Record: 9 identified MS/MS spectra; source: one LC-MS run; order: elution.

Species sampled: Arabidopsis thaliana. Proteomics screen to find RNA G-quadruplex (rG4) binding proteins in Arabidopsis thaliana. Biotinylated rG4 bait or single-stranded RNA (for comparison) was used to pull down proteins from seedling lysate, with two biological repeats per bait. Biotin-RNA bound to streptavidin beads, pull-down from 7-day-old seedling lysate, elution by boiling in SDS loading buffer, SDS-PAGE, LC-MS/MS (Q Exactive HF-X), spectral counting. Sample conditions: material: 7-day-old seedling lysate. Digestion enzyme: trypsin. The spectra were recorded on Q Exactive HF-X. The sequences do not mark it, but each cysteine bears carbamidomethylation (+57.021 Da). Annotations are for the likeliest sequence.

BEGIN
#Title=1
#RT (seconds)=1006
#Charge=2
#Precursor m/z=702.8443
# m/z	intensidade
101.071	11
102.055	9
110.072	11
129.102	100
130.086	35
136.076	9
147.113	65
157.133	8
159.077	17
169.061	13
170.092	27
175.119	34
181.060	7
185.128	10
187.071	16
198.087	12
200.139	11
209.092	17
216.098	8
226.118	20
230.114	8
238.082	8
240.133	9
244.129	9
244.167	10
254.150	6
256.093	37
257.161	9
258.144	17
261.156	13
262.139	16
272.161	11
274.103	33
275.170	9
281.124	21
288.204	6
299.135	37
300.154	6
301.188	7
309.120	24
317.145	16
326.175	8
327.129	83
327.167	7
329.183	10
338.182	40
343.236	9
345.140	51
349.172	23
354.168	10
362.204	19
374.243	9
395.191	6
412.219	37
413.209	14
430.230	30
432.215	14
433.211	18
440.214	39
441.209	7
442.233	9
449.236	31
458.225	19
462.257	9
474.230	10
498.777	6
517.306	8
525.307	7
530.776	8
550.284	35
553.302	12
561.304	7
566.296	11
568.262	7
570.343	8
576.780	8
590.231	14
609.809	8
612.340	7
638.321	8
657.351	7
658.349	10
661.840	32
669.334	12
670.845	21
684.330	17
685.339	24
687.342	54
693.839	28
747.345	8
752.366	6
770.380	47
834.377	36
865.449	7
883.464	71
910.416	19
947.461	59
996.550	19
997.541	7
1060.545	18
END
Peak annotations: 147.11 = y1 +K | 275.17 = y2 +Q | 362.20 = y3 +S | 449.24 = y4 +S | 550.28 = y5 +T | 687.34 = y6 +H | 834.38 = y7 +M(ox) | 947.46 = y8 +L | 474.23 = y8 2+ | 1060.55 = y9 +I | 530.78 = y9 2+ | 566.30 = y10 2+ +A | 609.81 = y11 2+ +S | 638.32 = y12 2+ +G | 187.07 = b2 +EG | 274.10 = b3 +S | 345.14 = b4 +A | 458.23 = b5 +I | 129.10 = y1-H2O | 130.09 = y1-NH3 | 257.16 = y2-H2O | 258.14 = y2-NH3 | 669.33 = y6-H2O | 770.38 = y7-CH4SO | 883.46 = y8-CH4SO | 442.23 = y8-CH4SO 2+ | 996.55 = y9-CH4SO | 498.78 = y9-CH4SO 2+ | 169.06 = b2-H2O | 256.09 = b3-H2O | 327.13 = b4-H2O | 440.21 = b5-H2O | 553.30 = b6-H2O | 102.06 = a1 | 159.08 = a2 | 317.15 = a4 | 430.23 = a5 | 670.85 = precursor-CH4SO 2+ | 693.84 = precursor-H2O 2+ | 157.13 = internal-AI-CO | 185.13 = internal-AI | 198.09 = internal-SQ-H2O | 216.10 = internal-SQ | 254.15 = internal-SAI-H2O | 272.16 = internal-SAI | 329.18 = internal-GSAI | 101.07 = immonium Q | 110.07 = immonium H
Peptide matches:
* EGSAILM(ox)HTSSQK - confident, 99%
Chemical formula: C57H97N17O22S
Error: +1.8 ppm
Matched intensity: 63%
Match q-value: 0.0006

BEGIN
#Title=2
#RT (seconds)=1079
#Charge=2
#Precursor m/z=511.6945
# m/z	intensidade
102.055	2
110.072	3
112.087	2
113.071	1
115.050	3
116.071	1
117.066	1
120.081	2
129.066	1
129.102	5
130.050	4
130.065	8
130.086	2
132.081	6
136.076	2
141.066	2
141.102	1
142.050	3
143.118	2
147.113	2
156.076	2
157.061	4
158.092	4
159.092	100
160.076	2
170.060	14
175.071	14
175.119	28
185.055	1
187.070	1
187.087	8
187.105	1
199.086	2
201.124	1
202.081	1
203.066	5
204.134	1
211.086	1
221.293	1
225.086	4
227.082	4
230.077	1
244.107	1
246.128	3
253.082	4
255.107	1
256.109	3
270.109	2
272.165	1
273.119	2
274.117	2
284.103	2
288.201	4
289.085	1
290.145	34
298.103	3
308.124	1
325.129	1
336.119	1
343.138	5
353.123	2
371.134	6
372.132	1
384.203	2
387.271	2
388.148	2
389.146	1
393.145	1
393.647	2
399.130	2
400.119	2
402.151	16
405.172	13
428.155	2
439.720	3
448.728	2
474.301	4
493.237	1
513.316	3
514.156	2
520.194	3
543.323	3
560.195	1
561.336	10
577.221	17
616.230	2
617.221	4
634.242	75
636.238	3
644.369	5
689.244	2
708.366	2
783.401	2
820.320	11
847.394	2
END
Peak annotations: 175.12 = y1 +R | 290.15 = y2 +D | 405.17 = y3 +D | 520.19 = y4 +D | 577.22 = y5 +G | 634.24 = y6 +G | 820.32 = y7 +W | 203.07 = b2 +DS | 389.15 = b3 +W | 158.09 = y1-NH3 | 273.12 = y2-NH3 | 388.15 = y3-NH3 | 560.20 = y5-NH3 | 616.23 = y6-H2O | 617.22 = y6-NH3 | 402.15 = y7-NH3 2+ | 185.06 = b2-H2O | 371.13 = b3-H2O | 428.16 = b4-H2O | 175.07 = a2 | 115.05 = internal-GG | 230.08 = internal-GGD | 244.11 = internal-WG | 256.11 = internal-SW-H2O | 274.12 = internal-SW | 112.09 = immonium R-NH3 | 159.09 = immonium W
Peptide matches:
* DSWGGDDDR - confident, 99%
Chemical formula: C40H55N13O19
Error: +0.7 ppm
Matched intensity: 66%
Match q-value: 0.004

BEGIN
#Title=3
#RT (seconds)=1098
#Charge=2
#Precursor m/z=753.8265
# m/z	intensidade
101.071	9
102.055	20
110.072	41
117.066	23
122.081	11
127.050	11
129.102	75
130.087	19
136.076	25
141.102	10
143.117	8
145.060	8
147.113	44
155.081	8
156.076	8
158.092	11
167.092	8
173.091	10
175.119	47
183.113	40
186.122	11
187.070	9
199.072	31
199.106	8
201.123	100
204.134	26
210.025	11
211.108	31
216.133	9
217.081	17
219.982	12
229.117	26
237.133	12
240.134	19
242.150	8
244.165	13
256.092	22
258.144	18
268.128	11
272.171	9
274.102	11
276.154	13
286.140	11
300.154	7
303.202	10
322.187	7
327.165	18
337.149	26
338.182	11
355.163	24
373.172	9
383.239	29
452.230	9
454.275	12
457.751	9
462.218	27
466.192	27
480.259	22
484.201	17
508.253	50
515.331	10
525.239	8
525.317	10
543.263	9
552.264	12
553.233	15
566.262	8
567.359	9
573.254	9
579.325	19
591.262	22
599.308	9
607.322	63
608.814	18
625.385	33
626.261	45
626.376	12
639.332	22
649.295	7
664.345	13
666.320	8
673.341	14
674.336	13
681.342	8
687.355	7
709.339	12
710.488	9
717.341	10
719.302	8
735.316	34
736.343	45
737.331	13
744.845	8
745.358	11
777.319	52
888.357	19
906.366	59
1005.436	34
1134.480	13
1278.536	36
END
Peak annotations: 147.11 = y1 +K | 276.15 = y2 +E | 462.22 = y4 +GE | 591.26 = y5 +E | 777.32 = y7 +GE | 906.37 = y8 +E | 1005.44 = y9 +V | 1134.48 = y10 +E | 1278.54 = y12 +GS | 229.12 = b2 +EV | 286.14 = b3 +G | 373.17 = b4 +S | 129.10 = y1-H2O | 130.09 = y1-NH3 | 573.25 = y5-H2O | 888.36 = y8-H2O | 211.11 = b2-H2O | 268.13 = b3-H2O | 355.16 = b4-H2O | 484.20 = b5-H2O | 102.06 = a1 | 201.12 = a2 | 258.14 = a3 | 256.09 = internal-GSE-H2O | 274.10 = internal-GSE
Peptide matches:
* EVGSEVEGEEGEEK - confident, 99%
Chemical formula: C60H95N15O30
Error: +1.0 ppm
Matched intensity: 37%
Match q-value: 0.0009

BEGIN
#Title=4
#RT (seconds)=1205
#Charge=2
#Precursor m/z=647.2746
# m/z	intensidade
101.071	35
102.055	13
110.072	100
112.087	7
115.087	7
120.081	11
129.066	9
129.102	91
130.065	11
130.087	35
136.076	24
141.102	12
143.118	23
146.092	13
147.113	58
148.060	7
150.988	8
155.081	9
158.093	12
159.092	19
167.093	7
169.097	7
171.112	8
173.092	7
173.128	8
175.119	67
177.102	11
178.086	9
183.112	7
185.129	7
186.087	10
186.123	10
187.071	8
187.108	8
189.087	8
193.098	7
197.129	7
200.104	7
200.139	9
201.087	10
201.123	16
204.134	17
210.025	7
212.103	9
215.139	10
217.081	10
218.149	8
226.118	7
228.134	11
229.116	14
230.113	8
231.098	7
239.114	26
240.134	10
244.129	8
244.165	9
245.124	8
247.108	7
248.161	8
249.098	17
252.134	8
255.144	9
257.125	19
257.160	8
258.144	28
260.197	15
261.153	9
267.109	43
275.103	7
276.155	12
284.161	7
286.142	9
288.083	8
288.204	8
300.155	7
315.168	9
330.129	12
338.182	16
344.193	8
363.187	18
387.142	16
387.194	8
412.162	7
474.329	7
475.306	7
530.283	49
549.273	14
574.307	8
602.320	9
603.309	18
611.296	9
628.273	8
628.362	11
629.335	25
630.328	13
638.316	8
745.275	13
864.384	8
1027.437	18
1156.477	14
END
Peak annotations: 147.11 = y1 +K | 276.16 = y2 +E | 363.19 = y3 +S | 1027.44 = y8 | 1156.48 = y9 +E | 267.11 = b2 +HE | 745.28 = b6 | 129.10 = y1-H2O | 130.09 = y1-NH3 | 258.14 = y2-H2O | 249.10 = b2-H2O | 412.16 = b3-H2O | 239.11 = a2 | 102.06 = immonium E | 110.07 = immonium H | 136.08 = immonium Y | 159.09 = immonium W
Peptide matches:
* HEYEGEWSEK - confident, 99%
Chemical formula: C57H76N14O21
Error: +2.9 ppm
Matched intensity: 36%
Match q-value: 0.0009

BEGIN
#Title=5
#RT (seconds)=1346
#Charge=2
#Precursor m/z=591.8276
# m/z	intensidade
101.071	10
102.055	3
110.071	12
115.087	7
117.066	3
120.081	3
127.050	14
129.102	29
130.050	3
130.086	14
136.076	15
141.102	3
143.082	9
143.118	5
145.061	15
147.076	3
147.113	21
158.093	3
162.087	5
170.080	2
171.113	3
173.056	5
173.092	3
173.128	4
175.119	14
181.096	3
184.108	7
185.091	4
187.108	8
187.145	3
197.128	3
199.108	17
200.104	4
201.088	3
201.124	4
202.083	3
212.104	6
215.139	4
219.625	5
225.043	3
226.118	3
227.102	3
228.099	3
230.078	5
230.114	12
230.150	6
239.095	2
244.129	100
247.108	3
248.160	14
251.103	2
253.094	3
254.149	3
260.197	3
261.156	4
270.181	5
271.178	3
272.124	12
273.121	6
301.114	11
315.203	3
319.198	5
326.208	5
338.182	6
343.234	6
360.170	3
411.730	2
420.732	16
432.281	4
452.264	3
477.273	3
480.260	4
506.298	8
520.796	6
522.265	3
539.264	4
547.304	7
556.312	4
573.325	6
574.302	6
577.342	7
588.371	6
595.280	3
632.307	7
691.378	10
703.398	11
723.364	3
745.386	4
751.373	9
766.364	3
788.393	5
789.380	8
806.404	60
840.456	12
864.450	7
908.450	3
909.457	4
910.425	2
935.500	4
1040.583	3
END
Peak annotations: 147.11 = y1 +K | 248.16 = y2 +T | 319.20 = y3 +A | 432.28 = y4 +L | 588.37 = y6 +GV | 703.40 = y7 +D | 840.46 = y8 +H | 420.73 = y8 2+ | 477.27 = y9 2+ +L | 1040.58 = y10 +S | 520.80 = y10 2+ | 556.31 = y11 2+ +A | 143.08 = b2 +AA | 230.11 = b3 +S | 480.26 = b5 +LH | 595.28 = b6 +D | 751.37 = b8 +GV | 864.45 = b9 +L | 935.50 = b10 +A | 129.10 = y1-H2O | 130.09 = y1-NH3 | 230.15 = y2-H2O | 411.73 = y8-H2O 2+ | 547.30 = y11-H2O 2+ | 212.10 = b3-H2O | 115.09 = a2 | 452.26 = a5 | 270.18 = internal-GVL | 272.12 = internal-DGV | 338.18 = internal-SLH | 110.07 = immonium H
Peptide matches:
* AASLHDGVLATK - confident, 99%
Chemical formula: C51H87N15O17
Error: +0.2 ppm
Matched intensity: 34%
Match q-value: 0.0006

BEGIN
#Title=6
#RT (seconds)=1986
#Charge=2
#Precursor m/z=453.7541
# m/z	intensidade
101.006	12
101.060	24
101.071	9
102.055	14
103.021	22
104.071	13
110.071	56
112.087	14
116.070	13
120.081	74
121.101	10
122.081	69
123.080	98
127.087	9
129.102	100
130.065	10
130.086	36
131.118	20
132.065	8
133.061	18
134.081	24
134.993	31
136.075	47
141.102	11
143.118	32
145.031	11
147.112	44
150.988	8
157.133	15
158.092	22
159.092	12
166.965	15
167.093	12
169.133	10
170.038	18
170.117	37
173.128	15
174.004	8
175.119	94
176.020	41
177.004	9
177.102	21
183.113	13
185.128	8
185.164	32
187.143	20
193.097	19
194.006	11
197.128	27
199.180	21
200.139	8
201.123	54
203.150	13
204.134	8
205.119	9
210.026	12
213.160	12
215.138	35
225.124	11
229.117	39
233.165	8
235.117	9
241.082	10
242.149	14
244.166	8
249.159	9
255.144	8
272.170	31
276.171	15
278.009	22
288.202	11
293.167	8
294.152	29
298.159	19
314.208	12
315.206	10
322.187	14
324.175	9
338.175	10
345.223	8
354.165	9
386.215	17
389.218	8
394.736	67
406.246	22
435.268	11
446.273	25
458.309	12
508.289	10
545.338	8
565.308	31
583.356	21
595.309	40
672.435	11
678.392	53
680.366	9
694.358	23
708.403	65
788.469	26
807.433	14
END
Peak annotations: 175.12 = y1 +R | 288.20 = y2 +I | 345.22 = y3 +G | 508.29 = y4 +Y | 565.31 = y5 +G | 678.39 = y6 +L | 807.43 = y7 +E | 229.12 = b2 +VE | 158.09 = y1-NH3 | 201.12 = a2 | 314.21 = a3 | 102.06 = immonium E | 112.09 = immonium R-NH3 | 136.08 = immonium Y
Peptide matches:
* VELGYGIR - confident, 99%
Chemical formula: C41H67N11O12
Error: -3.8 ppm
Matched intensity: 19%
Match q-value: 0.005

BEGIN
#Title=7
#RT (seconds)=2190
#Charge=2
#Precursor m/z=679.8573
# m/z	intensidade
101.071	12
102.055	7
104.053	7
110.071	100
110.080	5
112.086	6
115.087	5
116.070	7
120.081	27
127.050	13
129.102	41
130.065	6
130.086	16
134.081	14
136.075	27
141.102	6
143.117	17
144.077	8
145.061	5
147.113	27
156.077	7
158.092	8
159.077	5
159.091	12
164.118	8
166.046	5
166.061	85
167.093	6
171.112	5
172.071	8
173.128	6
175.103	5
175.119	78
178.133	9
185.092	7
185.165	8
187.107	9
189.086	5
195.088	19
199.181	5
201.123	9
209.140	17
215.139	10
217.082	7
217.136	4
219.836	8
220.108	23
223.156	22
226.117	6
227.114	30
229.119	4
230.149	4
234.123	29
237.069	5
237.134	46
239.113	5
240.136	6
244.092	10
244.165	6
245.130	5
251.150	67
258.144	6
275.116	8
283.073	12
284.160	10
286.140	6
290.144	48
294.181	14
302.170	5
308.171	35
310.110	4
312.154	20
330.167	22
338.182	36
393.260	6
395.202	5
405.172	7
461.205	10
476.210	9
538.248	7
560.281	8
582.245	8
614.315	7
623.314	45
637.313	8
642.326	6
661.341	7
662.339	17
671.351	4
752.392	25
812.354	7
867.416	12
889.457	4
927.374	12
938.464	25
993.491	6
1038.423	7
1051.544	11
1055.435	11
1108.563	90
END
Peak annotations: 175.12 = y1 +R | 752.39 = y6 | 867.42 = y7 +D | 938.46 = y8 +A | 1051.54 = y9 +L | 1108.56 = y10 +G | 623.31 = y11 2+ +H | 251.15 = b2 +IH | 308.17 = b3 +G | 158.09 = y1-NH3 | 223.16 = a2 | 102.06 = immonium E | 110.07 = immonium H | 112.09 = immonium R-NH3 | 136.08 = immonium Y
Peptide matches:
* IHGLADALTYER - confident, 99%
Chemical formula: C60H95N17O19
Error: +0.8 ppm
Matched intensity: 36%
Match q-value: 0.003

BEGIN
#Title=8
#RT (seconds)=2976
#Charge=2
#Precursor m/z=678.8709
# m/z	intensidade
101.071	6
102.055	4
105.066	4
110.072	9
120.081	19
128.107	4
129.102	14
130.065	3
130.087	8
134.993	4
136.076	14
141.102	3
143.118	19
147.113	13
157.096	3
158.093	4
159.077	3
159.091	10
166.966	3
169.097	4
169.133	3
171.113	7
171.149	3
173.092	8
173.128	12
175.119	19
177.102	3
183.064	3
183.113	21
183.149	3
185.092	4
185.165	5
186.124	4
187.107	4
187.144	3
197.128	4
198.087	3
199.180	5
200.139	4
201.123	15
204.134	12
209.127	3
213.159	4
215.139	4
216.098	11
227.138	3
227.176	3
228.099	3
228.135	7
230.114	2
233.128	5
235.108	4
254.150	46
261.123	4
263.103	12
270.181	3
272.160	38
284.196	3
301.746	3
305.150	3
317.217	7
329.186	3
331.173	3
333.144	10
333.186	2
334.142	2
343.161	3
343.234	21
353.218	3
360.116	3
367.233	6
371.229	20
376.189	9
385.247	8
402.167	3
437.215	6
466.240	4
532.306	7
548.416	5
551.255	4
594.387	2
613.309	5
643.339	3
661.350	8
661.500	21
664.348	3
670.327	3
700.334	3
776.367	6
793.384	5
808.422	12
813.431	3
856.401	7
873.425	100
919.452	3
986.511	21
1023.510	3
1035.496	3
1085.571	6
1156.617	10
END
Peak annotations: 175.12 = y1 +R | 466.24 = y4 +GYA | 613.31 = y5 +F | 776.37 = y6 +Y | 873.43 = y7 +P | 437.22 = y7 2+ | 986.51 = y8 +I | 1085.57 = y9 +V | 1156.62 = y10 +A | 201.12 = b2 +VT | 272.16 = b3 +A | 371.23 = b4 +V | 158.09 = y1-NH3 | 856.40 = y7-NH3 | 183.11 = b2-H2O | 254.15 = b3-H2O | 353.22 = b4-H2O | 173.13 = a2 | 343.23 = a4 | 143.12 = internal-AV-CO | 171.11 = internal-AV | 173.09 = internal-TA | 185.17 = internal-VI-CO | 213.16 = internal-VI | 233.13 = internal-PY-CO | 235.11 = internal-YA | 261.12 = internal-PY | 284.20 = internal-AVI | 385.25 = internal-TAVI | 120.08 = immonium F | 136.08 = immonium Y
Peptide matches:
* VTAVIPYFGYAR - confident, 99%
Chemical formula: C66H97N15O16
Error: +2.6 ppm
Matched intensity: 57%
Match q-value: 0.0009

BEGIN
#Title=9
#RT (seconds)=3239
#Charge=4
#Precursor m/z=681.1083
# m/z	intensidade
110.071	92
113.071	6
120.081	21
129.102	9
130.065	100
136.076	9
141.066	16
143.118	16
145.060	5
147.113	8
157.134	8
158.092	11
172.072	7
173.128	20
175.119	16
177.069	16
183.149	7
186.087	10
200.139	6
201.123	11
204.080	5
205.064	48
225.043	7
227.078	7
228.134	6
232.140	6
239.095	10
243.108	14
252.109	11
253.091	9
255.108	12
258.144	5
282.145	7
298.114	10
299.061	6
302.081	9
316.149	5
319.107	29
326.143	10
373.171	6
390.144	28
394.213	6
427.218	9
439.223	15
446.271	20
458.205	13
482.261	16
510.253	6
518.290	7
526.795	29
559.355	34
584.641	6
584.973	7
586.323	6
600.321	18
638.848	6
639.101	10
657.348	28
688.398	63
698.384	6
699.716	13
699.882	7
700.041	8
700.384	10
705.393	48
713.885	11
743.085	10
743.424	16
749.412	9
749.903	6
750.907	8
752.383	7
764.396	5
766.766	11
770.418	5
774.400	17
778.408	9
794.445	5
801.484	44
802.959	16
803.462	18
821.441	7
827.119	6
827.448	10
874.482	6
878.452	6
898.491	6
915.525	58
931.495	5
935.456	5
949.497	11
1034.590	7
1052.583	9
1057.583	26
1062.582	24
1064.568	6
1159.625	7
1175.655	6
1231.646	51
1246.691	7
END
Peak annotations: 175.12 = y1 +R | 232.14 = y2 +G | 446.27 = y4 +TL | 559.36 = y5 +I | 688.40 = y6 +E | 801.48 = y7 +I | 915.53 = y8 +N | 1052.58 = y9 +H | 526.80 = y9 2+ | 802.96 = y15 2+ | 205.06 = b2 +M(ox)G | 319.11 = b3 +N | 390.14 = b4 +A | 158.09 = y1-NH3 | 898.49 = y8-NH3 | 794.45 = y15-NH3 2+ | 141.07 = b2-CH4SO | 255.11 = b3-CH4SO | 302.08 = b3-NH3 | 326.14 = b4-CH4SO | 177.07 = a2 | 243.11 = internal-GNA | 110.07 = immonium H | 803.46 = y15 2+ isotope
Peptide matches:
* M(ox)GNALPLSADMPLGTAIHNIEITLGR - probable, 90%
Chemical formula: C117H197N33O37S2
Error: +1.9 ppm
Matched intensity: 41%
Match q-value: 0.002